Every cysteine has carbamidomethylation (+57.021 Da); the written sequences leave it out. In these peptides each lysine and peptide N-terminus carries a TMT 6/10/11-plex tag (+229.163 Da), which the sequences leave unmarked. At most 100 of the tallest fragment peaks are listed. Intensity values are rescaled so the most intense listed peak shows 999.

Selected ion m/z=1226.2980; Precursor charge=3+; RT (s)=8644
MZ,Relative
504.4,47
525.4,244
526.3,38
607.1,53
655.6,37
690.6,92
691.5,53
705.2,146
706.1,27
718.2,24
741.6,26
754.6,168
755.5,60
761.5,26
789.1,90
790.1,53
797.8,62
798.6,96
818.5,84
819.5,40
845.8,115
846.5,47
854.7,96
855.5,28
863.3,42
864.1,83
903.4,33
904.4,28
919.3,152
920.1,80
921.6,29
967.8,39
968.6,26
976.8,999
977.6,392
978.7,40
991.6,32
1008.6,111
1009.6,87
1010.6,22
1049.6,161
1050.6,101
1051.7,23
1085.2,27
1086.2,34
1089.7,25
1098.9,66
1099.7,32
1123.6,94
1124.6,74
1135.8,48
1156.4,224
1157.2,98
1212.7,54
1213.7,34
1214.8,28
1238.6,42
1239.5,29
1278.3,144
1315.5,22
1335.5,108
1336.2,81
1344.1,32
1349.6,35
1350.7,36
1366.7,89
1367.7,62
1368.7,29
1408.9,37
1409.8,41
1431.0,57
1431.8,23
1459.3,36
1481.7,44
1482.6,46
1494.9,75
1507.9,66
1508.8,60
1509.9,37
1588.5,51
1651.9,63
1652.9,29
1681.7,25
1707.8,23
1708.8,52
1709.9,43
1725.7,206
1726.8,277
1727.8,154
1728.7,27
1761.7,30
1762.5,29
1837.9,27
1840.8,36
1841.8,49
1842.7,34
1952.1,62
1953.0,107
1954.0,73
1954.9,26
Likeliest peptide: SFIKDYPVVSIEDPFDQDDW[+3.9949]GAWQK
ID confidence: 0.90
Modifications: oxidation to kynurenine on W20 | Molecular formula: C162[13C]12H253N34[15N]3O50 | Monoisotopic mass: 3675.8706 Da | Precursor error: +0.4 ppm | Matched intensity: 55% | Bonds covered: 16 of 24 | Protein: Alpha-enolase (ENO1, P06733) | Location: 282-306 | Precursor neutral mass: 3675.872 Da | Order not shown by the fragments: S1-D5, P7-V8, S10-I11, P14-F15, Q24-K25
Interpreted peaks: 504.4 -> y2 | 525.4 -> b5++ | 690.6 -> y3 | 691.5 -> y3 13C | 705.2 -> b8++ | 754.6 -> b9++ | 761.5 -> y4 | 789.1 -> b10-H2O++ | 818.5 -> y5 | 819.5 -> y5 13C | 854.7 -> b11++ | 919.3 -> b12++ | 976.8 -> b13++ | 991.6 -> y6-NH3 | 1008.6 -> y6 | 1009.6 -> y6 13C | 1049.6 -> b5 | 1050.6 -> b5 13C | 1123.6 -> y7 | 1124.6 -> y7 13C | 1156.4 -> b16++ | 1212.7 -> b6 | 1213.7 -> b6 13C | 1238.6 -> y8 | 1239.5 -> y8 13C | 1335.5 -> b19++ | 1366.7 -> y9 | 1367.7 -> y9 13C | 1408.9 -> b8 | 1409.8 -> b8 13C | 1481.7 -> y10 | 1482.6 -> y10 13C | 1507.9 -> b9 | 1508.8 -> b9 13C | 1708.8 -> y12-NH3 | 1709.9 -> y12-NH3 13C | 1725.7 -> y12 | 1840.8 -> y13 | 1841.8 -> y13 13C | 1952.1 -> b13

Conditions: Sample source (organism): Homo sapiens. Experimental condition: fraction: 17. enzyme=trypsin. Spectra were acquired by CID fragmentation; the instrument was Orbitrap Fusion Lumos. Expect fragment mass errors of up to 0.5 m/z.